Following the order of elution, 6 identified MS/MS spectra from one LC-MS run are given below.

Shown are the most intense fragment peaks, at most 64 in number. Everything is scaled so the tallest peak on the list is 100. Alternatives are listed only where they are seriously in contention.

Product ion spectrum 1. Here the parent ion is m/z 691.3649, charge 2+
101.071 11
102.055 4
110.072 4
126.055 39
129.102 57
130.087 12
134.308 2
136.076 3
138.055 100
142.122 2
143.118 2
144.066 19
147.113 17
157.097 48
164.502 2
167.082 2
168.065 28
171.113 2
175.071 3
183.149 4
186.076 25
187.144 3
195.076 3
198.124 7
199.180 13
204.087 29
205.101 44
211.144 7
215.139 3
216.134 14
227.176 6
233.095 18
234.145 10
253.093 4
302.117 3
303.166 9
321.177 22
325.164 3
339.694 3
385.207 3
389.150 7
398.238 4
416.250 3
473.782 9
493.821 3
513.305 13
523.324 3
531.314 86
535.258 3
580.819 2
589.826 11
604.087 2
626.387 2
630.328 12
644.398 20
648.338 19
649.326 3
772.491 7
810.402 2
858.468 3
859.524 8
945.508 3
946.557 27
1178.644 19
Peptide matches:
  TMSSKLPLSSK and O-linked sugar of composition HexNAc1 (+203.079 Da), position not fixed by the fragments (confidence 90%)
Neutral mass: 1380.715 Da
Marked peaks:
129.102: y1-18
130.087: y1-17
138.055: oxonium HexNAc fragment
144.066: oxonium HexNAc fragment
147.113: y1
168.065: oxonium HexNAc-2H2O
175.071: SS internal
183.149: LP-28 internal
186.076: oxonium HexNAc-H2O
204.087: oxonium HexNAc
205.101: a2
211.144: LP internal
216.134: y2-18
233.095: b2
234.145: y2
302.117: b3-18
303.166: y3-18
321.177: y3
385.207: PLSS internal
389.150: b4-18
416.250: y4-18
473.782: y9^2
513.305: y5-18
531.314: y5
535.258: b5
589.826: Y0^2
626.387: y6-18
630.328: b6-18
644.398: y6
648.338: b6
772.491: y7
858.468: b8
859.524: y8
945.508: b9
946.557: y9
1178.644: Y0

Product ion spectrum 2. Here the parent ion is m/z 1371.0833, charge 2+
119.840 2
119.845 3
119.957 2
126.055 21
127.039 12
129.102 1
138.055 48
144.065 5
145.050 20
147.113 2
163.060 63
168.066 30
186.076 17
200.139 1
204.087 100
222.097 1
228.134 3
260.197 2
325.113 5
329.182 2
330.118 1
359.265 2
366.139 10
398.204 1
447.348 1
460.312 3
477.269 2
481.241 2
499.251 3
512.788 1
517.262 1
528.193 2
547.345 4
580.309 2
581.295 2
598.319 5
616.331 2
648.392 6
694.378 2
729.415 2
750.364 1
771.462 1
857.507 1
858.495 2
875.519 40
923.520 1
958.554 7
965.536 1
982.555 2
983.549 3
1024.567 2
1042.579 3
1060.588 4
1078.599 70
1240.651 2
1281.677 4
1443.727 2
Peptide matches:
  N[Glycan:HexNAc2Hex9]LTSTVLK selected as M+1 (confidence 90%)
PTMs: an N-glycan of composition HexNAc2Hex9 on N1
From protein: Sucrase-isomaltase, intestinal (Sis, F8VQM5)
Neutral mass: 2740.152 Da (M+1 peak)
Marked peaks:
129.102: y1-18
138.055: oxonium HexNAc fragment
144.065: oxonium HexNAc fragment
147.113: y1
168.066: oxonium HexNAc-2H2O
186.076: oxonium HexNAc-H2O
200.139: a2
204.087: oxonium HexNAc
228.134: b2
260.197: y2
329.182: b3
359.265: y3
366.139: oxonium HexHexNAc
398.204: b4-18
460.312: y4
499.251: b5-18
517.262: b5
528.193: oxonium Hex2HexNAc
547.345: y5
598.319: b6-18
616.331: b6
648.392: y6
729.415: b7
875.519: Y0
1078.599: Y1
1281.677: Y2
1443.727: Y3

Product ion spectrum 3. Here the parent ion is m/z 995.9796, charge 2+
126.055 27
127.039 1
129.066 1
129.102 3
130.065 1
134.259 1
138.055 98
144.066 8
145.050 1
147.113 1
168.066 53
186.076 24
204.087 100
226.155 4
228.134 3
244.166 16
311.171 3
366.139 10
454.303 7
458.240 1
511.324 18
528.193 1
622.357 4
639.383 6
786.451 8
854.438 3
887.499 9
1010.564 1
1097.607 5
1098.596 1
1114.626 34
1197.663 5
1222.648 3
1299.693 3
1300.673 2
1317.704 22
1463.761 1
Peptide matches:
  N[Glycan:HexNAc2Hex2Fuc1]LTFQGPLPK (confidence 90%)
PTMs: an N-glycan of composition HexNAc2Hex2Fuc1 on N1
Precursor error: +2.1 ppm
From protein: Sialate O-acetylesterase (Siae, P70665)
Neutral mass: 1989.945 Da
Marked peaks:
129.102: y1-18
138.055: oxonium HexNAc fragment
144.066: oxonium HexNAc fragment
147.113: y1
168.066: oxonium HexNAc-2H2O
186.076: oxonium HexNAc-H2O
204.087: oxonium HexNAc
226.155: y2-18
228.134: b2
244.166: y2
311.171: b3-18
366.139: oxonium HexHexNAc
454.303: y4
458.240: b4-18
511.324: y5
528.193: oxonium Hex2HexNAc
622.357: y6-17
639.383: y6
786.451: y7
854.438: b8-17
887.499: y8
1114.626: Y0
1317.704: Y1
1463.761: Y1+Fuc

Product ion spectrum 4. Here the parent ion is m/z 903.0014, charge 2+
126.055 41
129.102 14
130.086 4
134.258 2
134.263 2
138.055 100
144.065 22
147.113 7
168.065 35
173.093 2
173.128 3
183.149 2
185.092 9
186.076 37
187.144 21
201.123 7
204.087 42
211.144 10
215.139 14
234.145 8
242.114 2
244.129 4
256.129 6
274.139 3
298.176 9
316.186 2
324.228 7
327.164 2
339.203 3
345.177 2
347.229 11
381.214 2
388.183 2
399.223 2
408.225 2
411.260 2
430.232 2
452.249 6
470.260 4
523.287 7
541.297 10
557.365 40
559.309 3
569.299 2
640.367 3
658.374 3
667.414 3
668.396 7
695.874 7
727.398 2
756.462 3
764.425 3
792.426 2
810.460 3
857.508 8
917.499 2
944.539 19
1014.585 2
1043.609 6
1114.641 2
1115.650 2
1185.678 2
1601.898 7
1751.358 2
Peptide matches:
  TLTTAAVSTAQPILSK plus O-linked sugar of composition HexNAc1 (+203.079 Da), site not determined (confidence 90%)
Neutral mass: 1803.988 Da
Marked peaks:
129.102: y1-18
130.086: y1-17
138.055: oxonium HexNAc fragment
144.065: oxonium HexNAc fragment
147.113: y1
168.065: oxonium HexNAc-2H2O
173.093: TA internal
173.128: LS-28 internal
183.149: PI-28 internal
186.076: oxonium HexNAc-H2O
187.144: a2
201.123: LS internal
204.087: oxonium HexNAc
211.144: PI internal
215.139: b2
234.145: y2
244.129: TAA internal
256.129: TTA-18 internal
274.139: TTA internal
298.176: b3-18
316.186: b3
324.228: PIL internal
339.203: QPI internal
345.177: TTAA internal
347.229: y3
388.183: STAQ internal
399.223: b4-18
411.260: PILS internal
470.260: b5-18
541.297: b6-18
557.365: y5
559.309: b6
640.367: b7-18
658.374: b7
667.414: y6-18
668.396: y6-17
727.398: b8-18
756.462: y7
857.508: y8
917.499: b10
944.539: y9
1043.609: y10
1114.641: y11
1115.650: y11+i
1185.678: y12
1601.898: Y0

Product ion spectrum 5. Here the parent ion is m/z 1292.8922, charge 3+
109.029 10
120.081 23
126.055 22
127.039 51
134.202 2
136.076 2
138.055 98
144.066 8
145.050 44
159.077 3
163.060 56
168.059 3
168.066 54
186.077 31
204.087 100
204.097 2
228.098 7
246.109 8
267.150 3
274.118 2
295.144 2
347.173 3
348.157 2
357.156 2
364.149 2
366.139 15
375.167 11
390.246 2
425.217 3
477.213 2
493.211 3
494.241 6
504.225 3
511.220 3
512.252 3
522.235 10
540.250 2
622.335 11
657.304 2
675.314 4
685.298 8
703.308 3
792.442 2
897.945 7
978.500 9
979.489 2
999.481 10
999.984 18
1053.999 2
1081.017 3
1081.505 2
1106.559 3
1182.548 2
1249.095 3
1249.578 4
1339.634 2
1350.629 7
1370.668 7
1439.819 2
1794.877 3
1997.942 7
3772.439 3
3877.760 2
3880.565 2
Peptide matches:
  TGSFFYPGGN[Glycan:HexNAc2Hex6]VTYQGEAVTMSRK selected as M+1 (confidence 90%)
PTMs: an N-glycan of composition HexNAc2Hex6 on N10
From protein: Ectonucleotide pyrophosphatase/phosphodiesterase family member 7 (Enpp7, Q3TIW9)
Neutral mass: 3875.655 Da (M+1 peak)
Marked peaks:
120.081: imm(F)
136.076: imm(Y)
138.055: oxonium HexNAc fragment
144.066: oxonium HexNAc fragment
159.077: b2
168.066: oxonium HexNAc-2H2O
186.077: oxonium HexNAc-H2O
204.087: oxonium HexNAc
228.098: b3-18
246.109: b3
267.150: FF-28 internal
295.144: FF internal
366.139: oxonium HexHexNAc
375.167: b4-18
390.246: y3
425.217: PGGNV internal
512.252: a5
522.235: b5-18
540.250: b5
622.335: y5
675.314: a6
685.298: b6-18
703.308: b6
792.442: y7
897.945: y17^2
978.500: y9
979.489: y18^2
1106.559: y10
1249.095: Y0^2
1350.629: Y1^2
1370.668: y12
1794.877: y17

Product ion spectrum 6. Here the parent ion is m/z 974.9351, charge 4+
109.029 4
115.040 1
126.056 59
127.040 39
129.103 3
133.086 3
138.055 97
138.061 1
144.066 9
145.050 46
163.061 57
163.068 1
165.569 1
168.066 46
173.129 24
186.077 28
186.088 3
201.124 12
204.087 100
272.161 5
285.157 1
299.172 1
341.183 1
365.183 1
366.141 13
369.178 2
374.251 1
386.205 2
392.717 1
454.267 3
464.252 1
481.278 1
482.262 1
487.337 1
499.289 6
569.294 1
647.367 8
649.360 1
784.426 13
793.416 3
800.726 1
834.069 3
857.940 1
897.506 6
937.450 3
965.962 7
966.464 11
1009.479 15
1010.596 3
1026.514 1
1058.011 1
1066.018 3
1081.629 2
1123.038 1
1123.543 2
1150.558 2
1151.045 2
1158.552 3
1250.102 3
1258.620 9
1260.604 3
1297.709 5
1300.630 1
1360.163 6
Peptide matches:
  TVAN[Glycan:HexNAc2Hex6]LSGC[Carbamidomethyl]EATDSEALIHC[Carbamidomethyl]LRAK selected as M+2 (confidence 90%)
PTMs: an N-glycan of composition HexNAc2Hex6 on N4, carbamidomethylation on C8 and carbamidomethylation on C19
From protein: Pyrethroid hydrolase Ces2a (Ces2a, Q8QZR3)
Neutral mass: 3895.711 Da (M+2 peak)
Marked peaks:
129.103: y1-18
138.055: oxonium HexNAc fragment
144.066: oxonium HexNAc fragment
168.066: oxonium HexNAc-2H2O
173.129: a2
186.077: oxonium HexNAc-H2O
186.088: AN internal
201.124: b2
204.087: oxonium HexNAc
272.161: b3
285.157: VAN internal
299.172: ANL internal
366.141: oxonium HexHexNAc
369.178: b4-17
374.251: y3
386.205: b4
392.717: y6^2
481.278: b5-18
482.262: b5-17
487.337: y4
499.289: b5
569.294: b6-17
647.367: y5
649.360: y11^2
784.426: y6
897.506: y7
937.450: y16^2
965.962: y17^2
966.464: y17^2+i
1009.479: y18^2
1010.596: y8
1066.018: y19^2
1081.629: y9
1123.038: y20^2
1123.543: y20^2+i
1158.552: y21^2
1258.620: Y0^2
1297.709: y11
1360.163: Y1^2

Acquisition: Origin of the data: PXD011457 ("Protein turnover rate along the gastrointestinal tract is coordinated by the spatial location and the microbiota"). The analysed material came from Mus musculus. Experimental condition: fraction: SAX fraction pH 11. The proteins underwent trypsin digestion. For these spectra the fragmentation method was HCD.